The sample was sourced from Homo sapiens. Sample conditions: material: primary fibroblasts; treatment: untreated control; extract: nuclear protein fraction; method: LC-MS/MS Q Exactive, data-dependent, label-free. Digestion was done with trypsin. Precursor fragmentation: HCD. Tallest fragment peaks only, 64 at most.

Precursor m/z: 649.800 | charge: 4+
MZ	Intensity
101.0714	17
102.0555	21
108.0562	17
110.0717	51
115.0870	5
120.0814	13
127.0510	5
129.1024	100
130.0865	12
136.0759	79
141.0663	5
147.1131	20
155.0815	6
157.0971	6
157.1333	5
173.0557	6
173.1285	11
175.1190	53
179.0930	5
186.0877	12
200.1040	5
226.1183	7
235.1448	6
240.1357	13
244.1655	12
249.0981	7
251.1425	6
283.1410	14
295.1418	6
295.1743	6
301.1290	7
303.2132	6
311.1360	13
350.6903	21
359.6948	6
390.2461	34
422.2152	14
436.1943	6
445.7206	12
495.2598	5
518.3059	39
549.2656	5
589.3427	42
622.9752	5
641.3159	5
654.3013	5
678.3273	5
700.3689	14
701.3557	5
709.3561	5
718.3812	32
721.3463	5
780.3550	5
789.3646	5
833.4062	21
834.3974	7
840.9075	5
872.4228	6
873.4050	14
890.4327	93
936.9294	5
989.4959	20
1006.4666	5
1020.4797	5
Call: HQGVMVGM[Oxidation]GQKDC[Carbamidomethyl]YVGDEAQSKR
Match probability: 75%
Lower-ranked matches: HQGVM[Oxidation]VGMGQKDC[Carbamidomethyl]YVGDEAQSKR [20%]
Source protein: Beta-actin-like protein 2 (ACTBL2, Q562R1)
Species: Homo sapiens
Precursor neutral mass: 2595.171 Da
Fragment matches, assuming the first: immonium Q at 101.0714; immonium E at 102.0555; immonium H at 110.0717; int GV-28 at 129.1024; immonium Y at 136.0759; int GV at 157.0971; int GD at 173.0557; y1 at 175.1190; int QG at 186.0877; int AQ at 200.1040; y6^3 at 240.1357; b2-17 at 249.0981; y4-17^2 at 251.1425; y5^2 at 295.1743; y2 at 303.2132; y6-18^2 at 350.6903; y6^2 at 359.6948; y3 at 390.2461; b4 at 422.2152; y8^2 at 445.7206; y9^2 at 495.2598; y4 at 518.3059; y5 at 589.3427; y6-18 at 700.3689; y6-17 at 701.3557; b7 at 709.3561; y6 at 718.3812; y7 at 833.4062; y8-18 at 872.4228; y8-17 at 873.4050; y8 at 890.4327; y9 at 989.4959